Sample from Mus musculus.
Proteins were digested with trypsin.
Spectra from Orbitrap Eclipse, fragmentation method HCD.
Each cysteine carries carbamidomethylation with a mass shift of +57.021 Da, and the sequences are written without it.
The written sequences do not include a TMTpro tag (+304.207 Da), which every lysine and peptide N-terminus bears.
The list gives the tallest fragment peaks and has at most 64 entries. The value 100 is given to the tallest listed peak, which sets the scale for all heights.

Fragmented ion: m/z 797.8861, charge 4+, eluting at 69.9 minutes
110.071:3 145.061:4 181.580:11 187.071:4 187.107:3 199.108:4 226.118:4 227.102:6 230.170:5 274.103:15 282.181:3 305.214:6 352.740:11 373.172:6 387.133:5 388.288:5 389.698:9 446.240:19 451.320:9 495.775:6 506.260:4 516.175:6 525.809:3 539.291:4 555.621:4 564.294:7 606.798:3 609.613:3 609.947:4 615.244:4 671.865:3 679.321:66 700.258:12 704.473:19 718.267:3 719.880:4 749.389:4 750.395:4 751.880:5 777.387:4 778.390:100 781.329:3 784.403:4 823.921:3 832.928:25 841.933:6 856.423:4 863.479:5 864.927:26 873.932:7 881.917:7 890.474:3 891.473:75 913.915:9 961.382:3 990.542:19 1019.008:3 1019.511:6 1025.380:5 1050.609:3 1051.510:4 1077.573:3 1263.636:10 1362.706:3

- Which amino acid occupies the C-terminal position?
  Lysine [K].

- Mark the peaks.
  imm(H) 110.071 | internal SG 145.061 | internal GE 187.071 | internal VS 187.107 | internal PE-28 199.108 | internal PE 227.102 | internal SGE 274.103 | intact tag 305.214 | y3^2 352.740 | internal VSGE 373.172 | internal PEC 387.133 | y1 451.320 | internal PECE 516.175 | b3 564.294 | y7^2 606.798 | y12^3 609.613 | y12^3 M+1 609.947 | internal PECEV 615.244 | y9-98^2 671.865 | b4 679.321 | y3 704.473 | a5 750.395 | y10-98^2 751.880 | b5 778.390 | a6 863.479 | y12-98^2 864.927 | y12-64^2 881.917 | b6 891.473 | y12^2 913.915 | b7 990.542 | b8 1077.573 | b10 1263.636 | b11 1362.706

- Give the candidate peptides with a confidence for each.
  1) GSDDVLVSGEVPECEVGHM(ox)S(ph)PRK [very high]

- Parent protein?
  Biorientation of chromosomes in cell division protein 1-like 1 (Bod1l, E9Q6J5), residues 1982 to 2004.

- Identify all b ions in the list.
  b3, b4, b5, b6, b7, b8, b10 and b11.